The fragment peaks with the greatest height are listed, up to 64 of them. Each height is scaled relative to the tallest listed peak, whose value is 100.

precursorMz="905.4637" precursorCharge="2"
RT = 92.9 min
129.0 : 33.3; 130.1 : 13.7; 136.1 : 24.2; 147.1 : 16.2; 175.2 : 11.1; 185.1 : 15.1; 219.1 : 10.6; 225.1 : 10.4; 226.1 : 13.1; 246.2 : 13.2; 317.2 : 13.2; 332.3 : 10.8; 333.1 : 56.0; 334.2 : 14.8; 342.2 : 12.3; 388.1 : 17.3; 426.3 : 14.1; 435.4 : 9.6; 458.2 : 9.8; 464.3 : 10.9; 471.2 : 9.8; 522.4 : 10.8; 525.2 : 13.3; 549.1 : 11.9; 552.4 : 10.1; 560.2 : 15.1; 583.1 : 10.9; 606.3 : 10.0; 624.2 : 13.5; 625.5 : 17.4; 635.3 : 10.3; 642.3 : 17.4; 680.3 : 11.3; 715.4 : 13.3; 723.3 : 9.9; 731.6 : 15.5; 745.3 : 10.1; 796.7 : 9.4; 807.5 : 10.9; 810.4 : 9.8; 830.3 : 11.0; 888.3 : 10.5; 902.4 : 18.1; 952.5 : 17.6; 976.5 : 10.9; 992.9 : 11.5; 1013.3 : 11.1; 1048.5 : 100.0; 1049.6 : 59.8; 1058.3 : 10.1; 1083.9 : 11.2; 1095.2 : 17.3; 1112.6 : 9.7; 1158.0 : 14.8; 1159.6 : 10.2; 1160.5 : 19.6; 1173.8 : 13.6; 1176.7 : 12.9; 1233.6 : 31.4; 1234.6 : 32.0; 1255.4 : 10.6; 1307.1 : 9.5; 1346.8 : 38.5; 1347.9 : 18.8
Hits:
1) FANMLGQPGSTALDLFK 99%
Precursor error: -0.1 ppm
Bond coverage: 10 of 16
Fragment assignments: 129.0 = y1-H2O+, 147.1 = y1+, 219.1 = b2+, 333.1 = b3+, 464.3 = b4+, 522.4 = y4+, 560.2 = b5-NH3+, 606.3 = a6+, 635.3 = y5+, 745.3 = b7-NH3+, 796.7 = y15++, 807.5 = y7+, 1048.5 = y10+, 1049.6 = y10+ iso1, 1159.6 = y11-NH3+, 1176.7 = y11+, 1233.6 = y12+, 1346.8 = y13+, 1347.9 = y13+ iso1

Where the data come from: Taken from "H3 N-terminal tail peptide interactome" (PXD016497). The sample was sourced from Xenopus laevis. Experimental condition: material: egg extract; extract: biotinylated H3.3 N-terminal tail peptide pull-down, streptavidin beads. The protein sample was treated with trypsin for digestion. The mass spectrometer used was Orbitrap Fusion, with HCD as the fragmentation method. Low-resolution MS/MS; allow 0.5 m/z on fragment masses.